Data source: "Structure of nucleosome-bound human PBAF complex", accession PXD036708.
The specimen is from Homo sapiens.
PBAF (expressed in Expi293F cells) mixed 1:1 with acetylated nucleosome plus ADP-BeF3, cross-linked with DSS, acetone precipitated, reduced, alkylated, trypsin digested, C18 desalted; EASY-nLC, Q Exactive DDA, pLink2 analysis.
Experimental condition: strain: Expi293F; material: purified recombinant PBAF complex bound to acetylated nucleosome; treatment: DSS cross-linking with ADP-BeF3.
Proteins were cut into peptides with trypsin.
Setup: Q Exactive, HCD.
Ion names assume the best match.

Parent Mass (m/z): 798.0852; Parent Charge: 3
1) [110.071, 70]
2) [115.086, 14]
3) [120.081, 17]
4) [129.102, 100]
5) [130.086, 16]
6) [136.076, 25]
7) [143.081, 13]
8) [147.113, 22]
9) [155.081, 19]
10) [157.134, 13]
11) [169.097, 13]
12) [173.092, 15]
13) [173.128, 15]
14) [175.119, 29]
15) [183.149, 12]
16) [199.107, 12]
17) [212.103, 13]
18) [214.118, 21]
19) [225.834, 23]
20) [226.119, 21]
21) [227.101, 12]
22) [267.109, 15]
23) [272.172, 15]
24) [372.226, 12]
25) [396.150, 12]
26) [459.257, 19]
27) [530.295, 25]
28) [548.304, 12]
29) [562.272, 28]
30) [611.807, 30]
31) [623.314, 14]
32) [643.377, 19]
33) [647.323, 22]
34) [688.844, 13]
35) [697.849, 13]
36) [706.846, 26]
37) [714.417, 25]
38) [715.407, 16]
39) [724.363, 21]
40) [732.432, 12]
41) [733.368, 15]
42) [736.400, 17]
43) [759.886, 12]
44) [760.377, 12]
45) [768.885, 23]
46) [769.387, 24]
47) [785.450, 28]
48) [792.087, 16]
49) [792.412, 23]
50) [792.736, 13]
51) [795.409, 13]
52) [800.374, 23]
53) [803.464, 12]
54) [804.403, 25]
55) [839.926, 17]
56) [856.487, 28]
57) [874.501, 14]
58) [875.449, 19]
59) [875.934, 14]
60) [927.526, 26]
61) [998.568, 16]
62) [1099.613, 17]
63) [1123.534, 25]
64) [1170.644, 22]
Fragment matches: y(1) +K 147.113 | y(4) +AAT(-h2o) 372.226 | y(5) +S 459.257 | y(6) +A 530.295 | y(7) +L 643.377 | y(8) +A 714.417 | y(9) +A 785.450 | y(10) +A 856.487 | y(11) +A 927.526 | y(12) +A 998.568 | y(13) +T 1099.613 | y(14) +A 1170.644 | b(5) 623.314 | b(6) +I 736.400 | b(10) 1123.534 | b(10)^2 562.272 | b(11)^2 +V 611.807 | b(12)^2 +A 647.323 | b(13)^2 +T 697.849 | b(14)^2 +A 733.368 | b(15)^2 +A 768.885 | b(16)^2 +A 804.403 | b(17)^2 +A 839.926 | b(18)^2 +A 875.449 | y(1)-H2O 129.102 | y(1)-NH3 130.086 | b(13)-H2O^2 688.844 | b(14)-H2O^2 724.363 | b(15)-H2O^2 759.886 | b(15)-NH3^2 760.377 | b(16)-H2O^2 795.409 | precursor-H2O^3 792.087 | precursor-NH3^3 792.412 | int AA-CO 115.086 | int AA 143.081 | int AT(-h2o) 155.081 | int AT 173.092 | int NV 214.118 | int AAT(-h2o) 226.119 | int EH 267.109 | int EHE 396.150 | imm. H 110.071 | b(15)^2 M+1 769.387
Interpretation: KVEHEISEGNVATAAAAALASAAT(-h2o)K (prob. 0.80); KVEHEISEGNVATAAAAALAS(-h2o)AATK (prob. 0.05)
Protein match: SWI/SNF complex subunit SMARCC1 (SMARCC1, Q92922); Position in protein: 856-880; Protein's organism: Homo sapiens; Precursor neutral mass: 2391.234 Da